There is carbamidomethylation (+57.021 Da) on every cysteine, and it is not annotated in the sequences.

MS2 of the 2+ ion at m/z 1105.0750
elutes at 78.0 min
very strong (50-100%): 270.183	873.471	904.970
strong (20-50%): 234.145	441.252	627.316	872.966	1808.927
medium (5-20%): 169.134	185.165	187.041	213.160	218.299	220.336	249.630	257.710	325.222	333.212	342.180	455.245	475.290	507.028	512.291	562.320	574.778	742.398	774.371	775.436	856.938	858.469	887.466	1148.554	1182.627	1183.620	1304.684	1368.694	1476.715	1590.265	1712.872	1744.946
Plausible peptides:
1. VLGMPPFVADFLM[+15.9949]GGVSAAVSK [99%]
Calculated mass: 2208.1323 Da
Mass error: +1.4 ppm
Cleavages seen: 11 of 21
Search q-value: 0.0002
Taxon: Gibberella zeae
Interpreted peaks:
mz,ion
185.165,a2
213.160,b2
234.145,y2
270.183,b3
333.212,y3
342.180,internal PPF
441.252,internal PPFV
475.290,y5
512.291,internal PPFVA
562.320,y6
627.316,internal PPFVAD
742.398,b7
775.436,y9
858.469,y10-64
872.966,y18-64^2
873.471,y18-64^2 M+1
904.970,y18^2
1182.627,y12
1304.684,y14-64
1368.694,y14
1808.927,y18

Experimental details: Source species: Fusarium graminearum. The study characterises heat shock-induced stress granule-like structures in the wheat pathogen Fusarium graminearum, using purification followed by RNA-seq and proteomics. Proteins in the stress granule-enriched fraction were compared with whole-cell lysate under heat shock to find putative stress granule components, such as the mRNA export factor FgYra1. Conditions of this sample: extract: stress granule-enriched fraction. Proteins were cut into peptides with trypsin. These spectra were measured on Q Exactive.